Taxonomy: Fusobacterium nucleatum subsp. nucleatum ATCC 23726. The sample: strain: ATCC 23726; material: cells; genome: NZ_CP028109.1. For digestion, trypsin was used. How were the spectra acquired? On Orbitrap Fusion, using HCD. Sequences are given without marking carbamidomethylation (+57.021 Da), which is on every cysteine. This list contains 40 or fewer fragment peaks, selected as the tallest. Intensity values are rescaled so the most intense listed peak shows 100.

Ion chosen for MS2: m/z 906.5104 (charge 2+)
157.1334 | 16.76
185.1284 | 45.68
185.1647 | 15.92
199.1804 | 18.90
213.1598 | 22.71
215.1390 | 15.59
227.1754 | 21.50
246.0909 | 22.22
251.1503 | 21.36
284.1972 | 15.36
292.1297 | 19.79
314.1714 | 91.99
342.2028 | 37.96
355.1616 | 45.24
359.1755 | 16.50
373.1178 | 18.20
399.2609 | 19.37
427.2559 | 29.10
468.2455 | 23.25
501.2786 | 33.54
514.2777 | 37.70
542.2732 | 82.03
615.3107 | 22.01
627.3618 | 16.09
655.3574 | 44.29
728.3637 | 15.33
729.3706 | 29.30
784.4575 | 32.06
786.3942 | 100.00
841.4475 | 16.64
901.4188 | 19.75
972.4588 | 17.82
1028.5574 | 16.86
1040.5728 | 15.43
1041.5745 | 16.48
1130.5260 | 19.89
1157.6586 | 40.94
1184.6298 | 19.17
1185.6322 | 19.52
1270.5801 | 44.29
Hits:
1. SGFIHIPYLPEQIIGK (confidence 90%)
Modified residues: none
Calculated monoisotopic mass: 1810.9982 Da
Precursor mass error: +4.5 ppm
Species: Fusobacterium nucleatum
Precursor neutral mass: 1811.006 Da
Residues the ladder does not order: S1-F3, I4-H5, P7-L9, P10-K16
Peak labels:
b5 542.2732
int. PEQ 355.1616
b6 655.3574
y10 1157.6586
a5 514.2777
y7 784.4575
int. LPEQ 468.2455
b3 292.1297
b9 1028.5574
y11-NH3 2+ 627.3618
int. IIG 284.1972
int. PYLPEQ 728.3637